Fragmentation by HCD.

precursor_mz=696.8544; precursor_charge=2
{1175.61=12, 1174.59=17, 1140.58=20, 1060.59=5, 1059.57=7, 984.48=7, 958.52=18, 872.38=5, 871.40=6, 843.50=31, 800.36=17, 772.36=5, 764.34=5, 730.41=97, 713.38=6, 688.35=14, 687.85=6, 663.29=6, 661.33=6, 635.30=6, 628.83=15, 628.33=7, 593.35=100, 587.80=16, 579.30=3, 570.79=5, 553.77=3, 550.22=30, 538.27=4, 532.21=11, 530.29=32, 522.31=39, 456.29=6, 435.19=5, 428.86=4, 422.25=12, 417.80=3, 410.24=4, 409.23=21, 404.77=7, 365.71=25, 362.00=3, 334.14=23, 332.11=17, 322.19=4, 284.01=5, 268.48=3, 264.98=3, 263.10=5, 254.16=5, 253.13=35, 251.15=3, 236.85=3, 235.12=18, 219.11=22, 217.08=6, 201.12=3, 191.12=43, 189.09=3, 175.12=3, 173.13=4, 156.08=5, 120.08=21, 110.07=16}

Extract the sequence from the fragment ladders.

The neutral mass of the precursor (m/z 696.8544, 2+) is 1391.694 Da.

y-ion ladder, read starting at the C-terminus, from H2O plus a proton (19.018):
y1 156.08: +137.06 = H
y2 253.13: +97.05 = P
y3 409.23: +156.10 = R
y4 522.31: +113.08 = L/I
y5 593.35: +71.04 = A
y6 730.41: +137.06 = H
y7 843.50: +113.09 = L/I
y8 958.52: +115.02 = D
y9 1059.57: +101.05 = T
y10 1174.59: +115.02 = D
Interval from the last y ion to the full peptide (MH+): 218.11 = a gap that could be A + F

Start at 1.007 (a proton) and follow the b series from the N-terminus:
b2 219.11: +218.10 = a gap that could be A + F
b3 334.14: +115.03 = D
b4 435.19: +101.05 = T
b5 550.22: +115.03 = D
b6 663.29: +113.07 = L/I
b7 800.36: +137.07 = H
b8 871.40: +71.04 = A
b9 984.48: +113.08 = L/I
b10 1140.58: +156.10 = R
Subtract the last b ion from the whole peptide (MH+, less water): 234.11 = a gap that could be A + Y, or F + S, or H + P

What the steps support is [218.10]DTDLHALRPH; they leave the rest open. Leu and Ile weigh the same, so both are written L.

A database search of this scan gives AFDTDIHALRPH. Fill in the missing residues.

The gap of 218.10 is AF, calculated 218.106.
The peptide's calculated mass is 1391.695 Da.

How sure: 0.99
Matched peaks:
H immonium 110.07
F immonium 120.08
y1 156.08
DT-28 internal 189.09
a2 191.12
DT internal 217.08
b2 219.11
y2-18 235.12
IH internal 251.15
y2 253.13
RP internal 254.16
FD internal 263.10
IHA internal 322.19
DTD internal 332.11
b3 334.14
y6^2 365.71
y3 409.23
y7^2 422.25
b4 435.19
y4 522.31
y9^2 530.29
b5-18 532.21
b5 550.22
b10^2 570.79
y10^2 587.80
y5 593.35
a6 635.30
y11^2 661.33
b6 663.29
precursor-18^2 687.85
precursor-17^2 688.35
y6-17 713.38
y6 730.41
a7 772.36
b7 800.36
y7 843.50
b8 871.40
y8 958.52
b9 984.48
y9 1059.57
b10 1140.58
y10 1174.59